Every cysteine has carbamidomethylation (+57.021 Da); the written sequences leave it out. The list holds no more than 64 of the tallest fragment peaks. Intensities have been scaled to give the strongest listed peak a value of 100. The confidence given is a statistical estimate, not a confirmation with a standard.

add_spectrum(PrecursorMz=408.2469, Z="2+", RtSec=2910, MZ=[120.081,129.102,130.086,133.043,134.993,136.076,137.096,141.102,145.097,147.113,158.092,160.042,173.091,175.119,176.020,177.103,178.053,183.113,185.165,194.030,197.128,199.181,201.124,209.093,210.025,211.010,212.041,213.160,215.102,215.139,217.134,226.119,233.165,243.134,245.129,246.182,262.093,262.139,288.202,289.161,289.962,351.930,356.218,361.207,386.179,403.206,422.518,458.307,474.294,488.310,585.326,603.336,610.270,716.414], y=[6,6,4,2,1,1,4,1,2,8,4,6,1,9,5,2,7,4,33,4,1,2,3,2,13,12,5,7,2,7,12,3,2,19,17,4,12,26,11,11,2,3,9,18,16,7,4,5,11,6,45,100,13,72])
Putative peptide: VIELVDK, 0.99
Mods: none
Calculated monoisotopic mass: 814.4800 Da
Explained intensity: 62%
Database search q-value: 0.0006
Fragment ions: 129.102 is y1-H2O, 130.086 is y1-NH3, 147.113 is y1, 185.165 is a2, 213.160 is b2, 215.102 is int(VD), 215.139 is int(IE-CO), 243.134 is int(IE), 262.139 is y2, 356.218 is int(IEL), 361.207 is y3, 474.294 is y4, 585.326 is y5-H2O, 603.336 is y5, 716.414 is y6

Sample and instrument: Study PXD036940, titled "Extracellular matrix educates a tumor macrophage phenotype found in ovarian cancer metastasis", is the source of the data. The sample under study is from Homo sapiens. The study asks whether the tumor extracellular matrix directly educates tumor-associated macrophage phenotypes in ovarian cancer omental metastasis. Patient metastatic tissues were decellularized, and their ECM composition was profiled by ECM-focused proteomics; these profiles were grouped into ECM composition groups and related to disease score and immune cell counts. Monocytes were then cultured on the decellularized tissues. The sample: clinical group: ovarian cancer metastasis; extract: ECM enrichment, urea solubilization, trypsin digest. The peptides come from proteins digested with trypsin. Instrument | Q Exactive.